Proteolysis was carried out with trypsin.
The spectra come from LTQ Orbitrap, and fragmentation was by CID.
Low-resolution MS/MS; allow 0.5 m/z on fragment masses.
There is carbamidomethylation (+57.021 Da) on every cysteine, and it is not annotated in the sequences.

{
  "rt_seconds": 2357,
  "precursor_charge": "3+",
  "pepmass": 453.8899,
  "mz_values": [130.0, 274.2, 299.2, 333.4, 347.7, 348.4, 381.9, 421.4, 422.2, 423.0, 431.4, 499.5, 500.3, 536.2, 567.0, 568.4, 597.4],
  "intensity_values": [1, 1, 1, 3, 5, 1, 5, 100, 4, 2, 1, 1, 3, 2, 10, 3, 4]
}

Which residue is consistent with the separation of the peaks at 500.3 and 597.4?
Between the peaks lies a gap of 97.1, matching proline (P), for which the residue mass is 97.1.

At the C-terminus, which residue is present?
Arginine (R).

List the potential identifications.
VRGWS(+79.97)PPPEVR
P(correct): 0.99
Close rivals: none

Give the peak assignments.
b6-98^2+ at 333.4, y6^2+ at 347.7, b7-98^2+ at 381.9, prec-98^3+ at 421.4, y4 at 500.3, b5-98 at 568.4, y5 at 597.4

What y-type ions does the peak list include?
y4, y5 and y6.

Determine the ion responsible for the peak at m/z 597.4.
The ion observed at m/z 597.4 is y5. It represents the last 5 residues (PPEVR), charge 1+.

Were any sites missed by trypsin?
The peptide has 1, after R2.

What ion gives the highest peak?
It is prec-98^3+ at m/z 421.4: the whole peptide after loss of phosphoric acid.